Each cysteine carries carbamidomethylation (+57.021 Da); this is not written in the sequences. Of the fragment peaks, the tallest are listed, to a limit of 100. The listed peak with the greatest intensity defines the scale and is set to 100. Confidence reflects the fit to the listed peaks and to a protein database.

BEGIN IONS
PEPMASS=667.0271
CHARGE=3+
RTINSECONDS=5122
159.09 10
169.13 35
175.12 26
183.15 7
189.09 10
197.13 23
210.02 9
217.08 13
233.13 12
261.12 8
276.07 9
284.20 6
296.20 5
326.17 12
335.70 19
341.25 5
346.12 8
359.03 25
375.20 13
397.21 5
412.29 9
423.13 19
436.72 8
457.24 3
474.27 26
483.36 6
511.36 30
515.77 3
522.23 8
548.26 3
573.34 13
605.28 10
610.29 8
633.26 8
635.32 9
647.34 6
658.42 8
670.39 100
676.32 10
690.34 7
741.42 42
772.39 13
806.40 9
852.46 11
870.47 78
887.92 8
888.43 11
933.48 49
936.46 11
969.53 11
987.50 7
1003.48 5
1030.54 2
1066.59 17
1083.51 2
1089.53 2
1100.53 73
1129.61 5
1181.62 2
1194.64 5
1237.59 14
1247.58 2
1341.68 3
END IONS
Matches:
* KVLAVFCDPVEAPVVAER	99%
Modified residues: only the fixed ones
Formula: C90H147N23O26S
Mass error: -0.7 ppm
Bond coverage: 14 of 17
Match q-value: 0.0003
Precursor neutral mass: 1998.059 Da
Residues whose order the peaks leave open: K1-L3, A16-E17
Identified fragments: PV-CO internal at 169.13, y1 at 175.12, PV internal at 197.13, CD internal at 276.07, VLA internal at 284.20, PVV internal at 296.20, PVE internal at 326.17, y6++ at 335.70, b3 at 341.25, y3 at 375.20, PVEA internal at 397.21, b4 at 412.29, FCD internal at 423.13, y4-NH3 at 457.24, y4 at 474.27, a5 at 483.36, b5 at 511.36, b9++ at 515.77, y5 at 573.34, b6 at 658.42, y6 at 670.39, y7 at 741.42, y8-H2O at 852.46, y8 at 870.47, b8 at 933.48, y9 at 969.53, b9 at 1030.54, y10 at 1066.59, b10 at 1129.61, y11 at 1181.62

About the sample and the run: Sample organism: Salmo salar. Sample details: material: blood plasma. Proteins were cut into peptides with trypsin. Data acquired on Q Exactive.